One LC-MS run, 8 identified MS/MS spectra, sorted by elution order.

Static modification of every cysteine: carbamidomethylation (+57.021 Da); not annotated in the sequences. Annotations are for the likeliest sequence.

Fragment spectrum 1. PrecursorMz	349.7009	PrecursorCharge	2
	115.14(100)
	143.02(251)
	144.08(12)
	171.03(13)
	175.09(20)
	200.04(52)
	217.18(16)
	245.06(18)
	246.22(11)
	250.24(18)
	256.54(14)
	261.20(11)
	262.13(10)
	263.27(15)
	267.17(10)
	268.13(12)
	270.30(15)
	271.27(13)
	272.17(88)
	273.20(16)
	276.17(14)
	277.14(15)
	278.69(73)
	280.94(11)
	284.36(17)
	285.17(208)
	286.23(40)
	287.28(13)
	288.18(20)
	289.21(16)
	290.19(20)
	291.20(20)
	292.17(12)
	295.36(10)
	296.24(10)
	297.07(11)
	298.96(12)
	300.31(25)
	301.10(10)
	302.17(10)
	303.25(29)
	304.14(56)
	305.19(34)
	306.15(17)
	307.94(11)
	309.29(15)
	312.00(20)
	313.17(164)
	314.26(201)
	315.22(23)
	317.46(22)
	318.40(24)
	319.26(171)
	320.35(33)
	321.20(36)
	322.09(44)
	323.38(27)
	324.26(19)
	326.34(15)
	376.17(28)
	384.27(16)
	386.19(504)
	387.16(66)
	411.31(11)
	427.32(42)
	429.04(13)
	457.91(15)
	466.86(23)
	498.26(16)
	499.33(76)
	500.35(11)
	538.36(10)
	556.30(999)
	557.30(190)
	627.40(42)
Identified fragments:
| m/z | ion |
|---|---|
| 115.14 | a2 |
| 143.02 | b2 |
| 200.04 | b3 |
| 272.17 | y2 |
| 278.69 | y5++ |
| 285.17 | a4 |
| 313.17 | b4 |
| 314.26 | y6++ |
| 386.19 | y3 |
| 387.16 | y3 M+1 |
| 427.32 | b5 |
| 499.33 | y4 |
| 500.35 | y4 M+1 |
| 556.30 | y5 |
| 557.30 | y5 M+1 |
| 627.40 | y6 |
Possible peptides:
1. AAGINPR | 99%

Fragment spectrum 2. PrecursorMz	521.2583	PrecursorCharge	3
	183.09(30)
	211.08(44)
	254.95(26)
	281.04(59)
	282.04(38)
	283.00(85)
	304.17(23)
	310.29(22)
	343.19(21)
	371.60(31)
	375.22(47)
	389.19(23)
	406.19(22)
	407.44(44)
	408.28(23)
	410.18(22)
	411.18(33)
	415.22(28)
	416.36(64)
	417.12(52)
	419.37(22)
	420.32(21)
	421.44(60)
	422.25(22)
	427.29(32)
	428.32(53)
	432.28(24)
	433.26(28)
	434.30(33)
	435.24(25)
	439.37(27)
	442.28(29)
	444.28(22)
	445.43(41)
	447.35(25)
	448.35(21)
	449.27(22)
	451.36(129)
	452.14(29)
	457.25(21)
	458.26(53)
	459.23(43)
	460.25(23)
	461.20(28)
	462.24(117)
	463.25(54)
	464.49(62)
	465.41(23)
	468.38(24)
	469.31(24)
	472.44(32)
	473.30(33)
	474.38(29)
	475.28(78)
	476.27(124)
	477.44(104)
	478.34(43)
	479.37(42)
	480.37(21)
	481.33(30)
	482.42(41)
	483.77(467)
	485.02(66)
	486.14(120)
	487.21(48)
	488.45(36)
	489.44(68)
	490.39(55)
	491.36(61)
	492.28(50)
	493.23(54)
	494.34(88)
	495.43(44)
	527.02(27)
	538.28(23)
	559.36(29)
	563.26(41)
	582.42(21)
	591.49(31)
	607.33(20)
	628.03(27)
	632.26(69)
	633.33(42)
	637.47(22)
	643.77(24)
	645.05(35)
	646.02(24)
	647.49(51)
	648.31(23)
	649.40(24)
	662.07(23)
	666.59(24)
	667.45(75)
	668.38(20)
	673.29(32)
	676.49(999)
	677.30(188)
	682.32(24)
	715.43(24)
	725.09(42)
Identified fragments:
| m/z | ion |
|---|---|
| 451.36 | y12+++ |
| 483.77 | y13+++ |
| 676.49 | y12++ |
Possible peptides:
1. LPPGTQESDEPHVR | 99%

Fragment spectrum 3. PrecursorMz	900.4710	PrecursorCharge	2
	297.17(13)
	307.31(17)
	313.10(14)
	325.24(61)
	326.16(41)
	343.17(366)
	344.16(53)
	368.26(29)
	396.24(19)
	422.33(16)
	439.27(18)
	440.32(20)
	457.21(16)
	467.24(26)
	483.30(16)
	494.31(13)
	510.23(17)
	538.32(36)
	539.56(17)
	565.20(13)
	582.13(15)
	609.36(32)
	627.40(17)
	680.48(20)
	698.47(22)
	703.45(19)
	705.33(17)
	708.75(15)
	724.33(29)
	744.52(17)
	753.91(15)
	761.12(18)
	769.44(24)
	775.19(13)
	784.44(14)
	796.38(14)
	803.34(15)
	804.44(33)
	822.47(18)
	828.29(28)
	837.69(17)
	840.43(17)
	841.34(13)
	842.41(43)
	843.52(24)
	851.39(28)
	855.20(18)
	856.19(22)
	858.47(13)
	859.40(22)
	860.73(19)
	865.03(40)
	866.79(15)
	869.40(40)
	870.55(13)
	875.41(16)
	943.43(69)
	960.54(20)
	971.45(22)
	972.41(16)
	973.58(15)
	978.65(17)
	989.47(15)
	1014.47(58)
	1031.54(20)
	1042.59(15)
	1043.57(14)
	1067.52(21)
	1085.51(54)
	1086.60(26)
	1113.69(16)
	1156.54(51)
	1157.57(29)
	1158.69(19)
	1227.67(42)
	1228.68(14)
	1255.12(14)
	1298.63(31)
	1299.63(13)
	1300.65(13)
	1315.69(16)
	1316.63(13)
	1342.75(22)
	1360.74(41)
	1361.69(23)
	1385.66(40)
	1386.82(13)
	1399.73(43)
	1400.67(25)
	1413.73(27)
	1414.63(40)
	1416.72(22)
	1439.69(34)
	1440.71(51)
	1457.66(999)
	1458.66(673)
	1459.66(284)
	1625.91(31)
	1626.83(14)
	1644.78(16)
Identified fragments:
| m/z | ion |
|---|---|
| 325.24 | y3-H2O |
| 343.17 | y3 |
| 440.32 | y4-H2O |
| 467.24 | b6-H2O |
| 538.32 | b7-H2O |
| 609.36 | b8-H2O |
| 769.44 | b10 |
| 859.40 | y8 |
| 943.43 | y9-NH3 |
| 960.54 | y9 |
| 1014.47 | y10-NH3 |
| 1067.52 | b14-H2O |
| 1156.54 | y12-NH3 |
| 1157.57 | y12-NH3 M+1 |
| 1227.67 | y13-NH3 |
| 1228.68 | y13-NH3 M+1 |
| 1298.63 | y14-NH3 |
| 1299.63 | y14-NH3 M+1 |
| 1342.75 | b16 |
| 1399.73 | y15-NH3 |
| 1400.67 | y15-NH3 M+1 |
| 1416.72 | y15 |
| 1439.69 | b17-H2O |
| 1440.71 | b17-NH3 |
| 1457.66 | b17 |
| 1458.66 | b17 M+1 |
| 1625.91 | b19 |
| 1626.83 | b19 M+1 |
Possible peptides:
1. VAAAATAAAAATGSTRDPAR | 99%

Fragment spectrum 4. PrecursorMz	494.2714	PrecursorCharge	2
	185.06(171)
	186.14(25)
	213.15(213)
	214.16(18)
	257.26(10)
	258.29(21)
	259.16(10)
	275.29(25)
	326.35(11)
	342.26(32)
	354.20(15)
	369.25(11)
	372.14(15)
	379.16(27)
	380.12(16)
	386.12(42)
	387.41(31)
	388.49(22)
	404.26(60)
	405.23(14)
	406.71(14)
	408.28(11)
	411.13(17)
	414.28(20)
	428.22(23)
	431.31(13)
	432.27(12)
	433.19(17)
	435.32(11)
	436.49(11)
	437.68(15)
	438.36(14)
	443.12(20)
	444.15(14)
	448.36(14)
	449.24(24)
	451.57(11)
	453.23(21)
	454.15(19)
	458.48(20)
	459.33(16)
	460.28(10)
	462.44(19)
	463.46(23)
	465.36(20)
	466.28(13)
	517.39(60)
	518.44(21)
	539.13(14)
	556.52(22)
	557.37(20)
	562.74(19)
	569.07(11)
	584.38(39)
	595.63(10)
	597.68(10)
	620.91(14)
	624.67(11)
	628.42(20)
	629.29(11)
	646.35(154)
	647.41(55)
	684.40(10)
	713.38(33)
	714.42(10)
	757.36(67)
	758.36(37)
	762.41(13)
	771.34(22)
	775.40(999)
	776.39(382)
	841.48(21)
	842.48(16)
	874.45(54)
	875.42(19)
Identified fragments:
| m/z | ion |
|---|---|
| 275.29 | y2 |
| 342.26 | b3 |
| 404.26 | y3 |
| 405.23 | y3 M+1 |
| 584.38 | b5 |
| 646.35 | y5 |
| 647.41 | y5 M+1 |
| 713.38 | b6 |
| 714.42 | b6 M+1 |
| 841.48 | b7 |
| 874.45 | y7 |
| 875.42 | y7 M+1 |
Possible peptides:
1. LDLLEEQK | 85%

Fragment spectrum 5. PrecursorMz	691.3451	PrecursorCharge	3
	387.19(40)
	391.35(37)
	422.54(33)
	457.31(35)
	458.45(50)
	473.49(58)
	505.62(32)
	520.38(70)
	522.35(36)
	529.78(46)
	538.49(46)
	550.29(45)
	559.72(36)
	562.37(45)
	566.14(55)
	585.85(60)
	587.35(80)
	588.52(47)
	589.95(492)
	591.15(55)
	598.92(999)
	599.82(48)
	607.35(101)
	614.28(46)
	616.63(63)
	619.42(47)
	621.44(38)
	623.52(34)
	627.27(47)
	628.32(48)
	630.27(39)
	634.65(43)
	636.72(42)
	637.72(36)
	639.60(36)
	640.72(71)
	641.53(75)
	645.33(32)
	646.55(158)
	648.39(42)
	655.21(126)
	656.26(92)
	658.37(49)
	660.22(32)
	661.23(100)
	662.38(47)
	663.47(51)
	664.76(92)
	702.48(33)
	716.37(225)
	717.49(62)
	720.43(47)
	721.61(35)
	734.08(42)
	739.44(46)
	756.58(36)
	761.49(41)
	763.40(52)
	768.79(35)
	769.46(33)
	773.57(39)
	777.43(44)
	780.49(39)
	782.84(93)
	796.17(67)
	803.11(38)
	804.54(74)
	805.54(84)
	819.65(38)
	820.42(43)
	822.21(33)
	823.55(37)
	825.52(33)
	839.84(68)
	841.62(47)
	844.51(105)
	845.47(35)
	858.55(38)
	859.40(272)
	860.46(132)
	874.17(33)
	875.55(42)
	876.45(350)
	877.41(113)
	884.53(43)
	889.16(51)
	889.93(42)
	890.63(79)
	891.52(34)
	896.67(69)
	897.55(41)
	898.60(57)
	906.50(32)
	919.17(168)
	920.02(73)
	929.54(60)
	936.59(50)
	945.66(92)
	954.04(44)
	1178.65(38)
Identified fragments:
| m/z | ion |
|---|---|
| 589.95 | y12-H2O++ |
| 598.92 | y12++ |
| 646.55 | y13-H2O++ |
| 655.21 | y13++ |
| 716.37 | y6 |
| 717.49 | y6 M+1 |
| 763.40 | b6 |
| 805.54 | y15++ |
| 859.40 | b7-NH3 |
| 860.46 | b7-NH3 M+1 |
| 876.45 | b7 |
| 877.41 | b7 M+1 |
Possible peptides:
1. YVAENWLPPAGTGPTQSQR | 90%

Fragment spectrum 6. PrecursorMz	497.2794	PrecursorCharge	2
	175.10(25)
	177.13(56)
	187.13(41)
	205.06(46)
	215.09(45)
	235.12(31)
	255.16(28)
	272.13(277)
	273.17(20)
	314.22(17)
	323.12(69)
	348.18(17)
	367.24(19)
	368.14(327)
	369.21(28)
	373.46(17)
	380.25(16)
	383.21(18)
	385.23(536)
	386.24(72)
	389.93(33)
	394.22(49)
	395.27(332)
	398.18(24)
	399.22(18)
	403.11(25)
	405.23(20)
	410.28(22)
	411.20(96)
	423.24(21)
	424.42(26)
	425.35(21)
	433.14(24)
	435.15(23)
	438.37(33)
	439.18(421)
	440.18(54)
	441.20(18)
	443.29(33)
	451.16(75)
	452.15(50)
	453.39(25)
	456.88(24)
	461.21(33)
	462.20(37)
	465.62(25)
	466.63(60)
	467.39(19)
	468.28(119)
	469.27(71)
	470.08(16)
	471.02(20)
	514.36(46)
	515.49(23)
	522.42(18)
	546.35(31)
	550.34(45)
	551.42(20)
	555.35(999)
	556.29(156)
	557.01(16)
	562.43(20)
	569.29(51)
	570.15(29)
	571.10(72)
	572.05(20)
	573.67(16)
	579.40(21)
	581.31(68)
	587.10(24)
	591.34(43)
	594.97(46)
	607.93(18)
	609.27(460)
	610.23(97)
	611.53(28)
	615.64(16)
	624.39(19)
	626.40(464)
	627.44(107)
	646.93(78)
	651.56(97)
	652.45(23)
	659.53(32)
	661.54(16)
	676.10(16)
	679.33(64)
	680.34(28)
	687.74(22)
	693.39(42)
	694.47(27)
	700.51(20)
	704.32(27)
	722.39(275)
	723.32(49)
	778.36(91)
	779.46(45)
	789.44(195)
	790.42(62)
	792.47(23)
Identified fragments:
| m/z | ion |
|---|---|
| 175.10 | y1 |
| 177.13 | a2 |
| 187.13 | b2-H2O |
| 205.06 | b2 |
| 255.16 | y2-NH3 |
| 272.13 | y2 |
| 368.14 | b3 |
| 369.21 | b3 M+1 |
| 385.23 | y3 |
| 386.24 | y3 M+1 |
| 395.27 | y7++ |
| 411.20 | a4 |
| 439.18 | b4 |
| 440.18 | b4 M+1 |
| 555.35 | y5 |
| 556.29 | y5 M+1 |
| 591.34 | b6-H2O |
| 609.27 | b6 |
| 610.23 | b6 M+1 |
| 626.40 | y6 |
| 627.44 | y6 M+1 |
| 704.32 | b7-H2O |
| 722.39 | b7 |
| 723.32 | b7 M+1 |
| 789.44 | y7 |
| 790.42 | y7 M+1 |
Possible peptides:
1. GFYAGIIPR | 99%

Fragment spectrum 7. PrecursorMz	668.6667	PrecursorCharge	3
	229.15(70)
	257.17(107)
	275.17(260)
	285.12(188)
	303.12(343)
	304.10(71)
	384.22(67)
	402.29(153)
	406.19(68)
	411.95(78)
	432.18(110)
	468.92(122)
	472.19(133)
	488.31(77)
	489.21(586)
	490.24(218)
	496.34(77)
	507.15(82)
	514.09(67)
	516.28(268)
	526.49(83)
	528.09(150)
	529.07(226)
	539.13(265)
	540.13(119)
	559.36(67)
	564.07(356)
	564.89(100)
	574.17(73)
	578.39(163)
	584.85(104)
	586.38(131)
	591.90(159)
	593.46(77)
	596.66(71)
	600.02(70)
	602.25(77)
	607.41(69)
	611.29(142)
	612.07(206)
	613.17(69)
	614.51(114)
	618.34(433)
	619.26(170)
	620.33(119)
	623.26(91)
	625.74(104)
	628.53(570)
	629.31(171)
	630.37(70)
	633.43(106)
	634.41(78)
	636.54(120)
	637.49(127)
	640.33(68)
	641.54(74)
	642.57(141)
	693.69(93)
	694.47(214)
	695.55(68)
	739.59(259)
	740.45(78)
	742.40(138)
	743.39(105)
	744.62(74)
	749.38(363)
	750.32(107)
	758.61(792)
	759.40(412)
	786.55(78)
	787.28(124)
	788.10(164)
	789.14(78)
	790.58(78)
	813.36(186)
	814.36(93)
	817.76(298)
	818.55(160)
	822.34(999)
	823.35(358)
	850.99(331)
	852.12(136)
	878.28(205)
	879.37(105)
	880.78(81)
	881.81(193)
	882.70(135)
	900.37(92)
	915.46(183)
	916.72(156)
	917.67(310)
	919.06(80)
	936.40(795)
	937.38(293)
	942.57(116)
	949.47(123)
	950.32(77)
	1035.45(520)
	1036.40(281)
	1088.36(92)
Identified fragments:
| m/z | ion |
|---|---|
| 432.18 | y3 |
| 489.21 | y4 |
| 490.24 | y4 M+1 |
| 564.07 | b10++ |
| 618.34 | y5 |
| 619.26 | y5 M+1 |
| 628.53 | b11++ |
| 749.38 | y6 |
| 750.32 | y6 M+1 |
| 758.61 | b13++ |
| 787.28 | b14++ |
| 813.36 | b7 |
| 814.36 | b7 M+1 |
| 850.99 | b15++ |
| 878.28 | y7 |
| 879.37 | y7 M+1 |
| 915.46 | b16++ |
| 942.57 | b8 |
| 949.47 | y8 |
| 950.32 | y8 M+1 |
Possible peptides:
1. VRPFIAEELAEMEGQER | 99%

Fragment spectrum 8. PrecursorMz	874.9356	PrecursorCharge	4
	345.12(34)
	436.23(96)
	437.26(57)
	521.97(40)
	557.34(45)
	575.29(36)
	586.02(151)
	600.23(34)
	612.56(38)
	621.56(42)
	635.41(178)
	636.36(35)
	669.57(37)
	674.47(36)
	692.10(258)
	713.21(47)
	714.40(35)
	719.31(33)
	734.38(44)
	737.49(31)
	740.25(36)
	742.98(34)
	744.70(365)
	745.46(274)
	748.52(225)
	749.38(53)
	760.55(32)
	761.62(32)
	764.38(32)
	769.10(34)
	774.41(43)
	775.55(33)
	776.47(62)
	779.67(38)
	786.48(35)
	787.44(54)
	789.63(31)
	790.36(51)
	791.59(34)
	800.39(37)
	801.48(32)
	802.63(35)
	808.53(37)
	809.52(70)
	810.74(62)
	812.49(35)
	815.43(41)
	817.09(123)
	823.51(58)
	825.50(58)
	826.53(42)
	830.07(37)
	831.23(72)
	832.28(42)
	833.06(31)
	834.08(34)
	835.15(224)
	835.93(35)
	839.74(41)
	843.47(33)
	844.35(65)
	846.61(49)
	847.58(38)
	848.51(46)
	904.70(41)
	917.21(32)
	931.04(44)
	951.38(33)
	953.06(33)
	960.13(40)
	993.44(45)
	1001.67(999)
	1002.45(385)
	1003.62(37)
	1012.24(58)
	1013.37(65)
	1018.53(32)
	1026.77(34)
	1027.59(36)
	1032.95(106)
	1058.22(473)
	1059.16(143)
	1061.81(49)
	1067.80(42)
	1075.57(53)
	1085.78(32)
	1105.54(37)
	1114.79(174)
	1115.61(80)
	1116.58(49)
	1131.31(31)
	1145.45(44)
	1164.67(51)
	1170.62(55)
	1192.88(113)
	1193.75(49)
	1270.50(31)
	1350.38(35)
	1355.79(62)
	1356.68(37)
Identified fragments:
| m/z | ion |
|---|---|
| 586.02 | b12++ |
| 635.41 | b13++ |
| 692.10 | b14++ |
| 748.52 | b15++ |
| 1001.67 | y18++ |
| 1058.22 | y19++ |
| 1114.79 | y20++ |
| 1170.62 | b12 |
| 1192.88 | y22++ |
Possible peptides:
1. RGEVEAAAEEAGVLLPSESEFDVTSLHAALENR | 90%

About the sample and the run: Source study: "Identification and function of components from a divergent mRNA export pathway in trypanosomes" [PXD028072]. Sample origin: Trypanosoma cruzi Dm28c. Recorded for this sample: strain: Dm28c; genotype: wild type. Proteins were cut into peptides with trypsin. The instrument in this experiment was LTQ Orbitrap XL ETD. Low-resolution MS/MS; allow 0.5 m/z on fragment masses.